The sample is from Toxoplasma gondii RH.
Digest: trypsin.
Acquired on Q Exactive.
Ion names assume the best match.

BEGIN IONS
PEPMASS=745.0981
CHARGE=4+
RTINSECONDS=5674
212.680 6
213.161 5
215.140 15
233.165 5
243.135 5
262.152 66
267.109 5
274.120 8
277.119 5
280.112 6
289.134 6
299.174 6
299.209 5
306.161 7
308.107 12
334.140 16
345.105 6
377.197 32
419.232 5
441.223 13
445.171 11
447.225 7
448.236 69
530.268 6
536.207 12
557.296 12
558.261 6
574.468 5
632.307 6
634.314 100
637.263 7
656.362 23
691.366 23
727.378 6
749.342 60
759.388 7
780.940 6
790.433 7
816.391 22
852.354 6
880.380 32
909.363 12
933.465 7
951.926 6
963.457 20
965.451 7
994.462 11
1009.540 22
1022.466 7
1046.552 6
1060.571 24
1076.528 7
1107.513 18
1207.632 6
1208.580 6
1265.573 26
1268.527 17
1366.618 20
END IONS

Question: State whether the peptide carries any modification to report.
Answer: Reportable modification: yes; carbamidomethylation on C7.

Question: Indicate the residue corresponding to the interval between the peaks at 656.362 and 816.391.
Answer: Spacing 160.029 -> cysteine (C) with carbamidomethylation, residue mass 160.031.

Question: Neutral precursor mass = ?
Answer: 2976.363 Da, from (m/z − 1.00728) × 4.

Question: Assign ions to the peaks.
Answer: 267.109 [int. EH] | 274.120 [int. AAM] | 280.112 [int. C[Carbamidomethyl]F-CO] | 289.134 [y2-NH3] | 299.209 [b3] | 306.161 [y2] | 308.107 [int. C[Carbamidomethyl]F] | 377.197 [y3] | 448.236 [y4] | 530.268 [b9-NH3^2] | 557.296 [b5] | 634.314 [y5] | 637.263 [int. PDEHTG] | 656.362 [b6] | 749.342 [y6] | 816.391 [b7] | 880.380 [y7] | 963.457 [b8] | 1076.528 [b9] | 1107.513 [y10] | 1265.573 [y12] | 1366.618 [y13]

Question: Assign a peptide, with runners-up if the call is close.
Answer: LGKEEVC[Carbamidomethyl]FLGPDEHTGTGGLMDWAAMR [99%]
Probably mixed in: LVQNGVHIEVQIMGDHFGNVVHLHER [z=4] - 213.161 [b2] | 441.223 [y3] | 691.366 [y5] | 790.433 [y6] | 1060.571 [y9] | 1207.632 [y10]